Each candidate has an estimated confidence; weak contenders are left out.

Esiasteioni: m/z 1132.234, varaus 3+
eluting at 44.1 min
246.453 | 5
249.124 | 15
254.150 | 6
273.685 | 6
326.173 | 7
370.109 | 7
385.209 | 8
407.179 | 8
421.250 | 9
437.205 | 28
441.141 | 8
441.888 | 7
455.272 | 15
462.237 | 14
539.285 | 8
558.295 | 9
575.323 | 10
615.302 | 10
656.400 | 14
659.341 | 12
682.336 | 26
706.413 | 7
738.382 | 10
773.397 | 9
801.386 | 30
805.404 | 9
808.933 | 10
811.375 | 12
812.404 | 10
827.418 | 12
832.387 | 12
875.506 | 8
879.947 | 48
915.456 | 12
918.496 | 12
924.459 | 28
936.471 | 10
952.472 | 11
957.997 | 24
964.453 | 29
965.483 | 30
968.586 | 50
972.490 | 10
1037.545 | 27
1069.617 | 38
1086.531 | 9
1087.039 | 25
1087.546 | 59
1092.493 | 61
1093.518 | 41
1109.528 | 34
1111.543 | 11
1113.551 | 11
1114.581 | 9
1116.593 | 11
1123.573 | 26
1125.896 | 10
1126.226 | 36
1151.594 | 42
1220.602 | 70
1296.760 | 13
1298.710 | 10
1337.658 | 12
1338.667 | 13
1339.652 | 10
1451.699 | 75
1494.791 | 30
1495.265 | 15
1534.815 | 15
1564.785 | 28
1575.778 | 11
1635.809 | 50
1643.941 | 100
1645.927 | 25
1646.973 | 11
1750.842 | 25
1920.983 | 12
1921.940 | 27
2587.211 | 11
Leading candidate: RGQIC[Carbamidomethyl]WYQKPGVGLDAINDANLLEAC[Carbamidomethyl]IYR at M+1 0.90
Mods: carbamidomethylation on C5 and carbamidomethylation on C26
Share of listed intensity explained: 50%
Protein match: Farnesyl pyrophosphate synthase (FDPS, P14324)
Location: 179-207
Taxon: Homo sapiens
Precursor neutral mass: 3393.680 Da (M+1 peak)
Order not shown by the fragments: R1-I4, G11-V12, G13-L14, A25-R29
Assigned peaks:
y12: 1451.699
b9: 1220.602
b8: 1092.493
y20^2+: 1087.546
y14: 1635.809
b15^2+: 879.947
y9: 1151.594
p-NH3^3+: 1126.226
b6: 801.386
b7: 964.453
y13: 1564.785
y7: 924.459
y8: 1037.545
y5: 682.336
y15: 1750.842
b19^2+ 13C: 1087.039
b4: 455.272
y11 13C: 1338.667
y11: 1337.658
b10^2+: 659.341
b16^2+: 915.456
y17: 1920.983
y6: 811.375
b20-NH3^2+: 1113.551
y17-NH3^2+: 952.472
p-H2O^3+: 1125.896
b5: 615.302
b19^2+: 1086.531
internal-VGLD: 385.209
internal-PGVGLD: 539.285
internal-PGV: 254.150

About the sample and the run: The sample comes from Homo sapiens. The sample: run type: fraction series; strain: Hep3B; material: cells; health: hepatocellular carcinoma; method: Q Exactive, data-dependent LC-MS/MS; fraction: fraction 14. Fragmentation: HCD.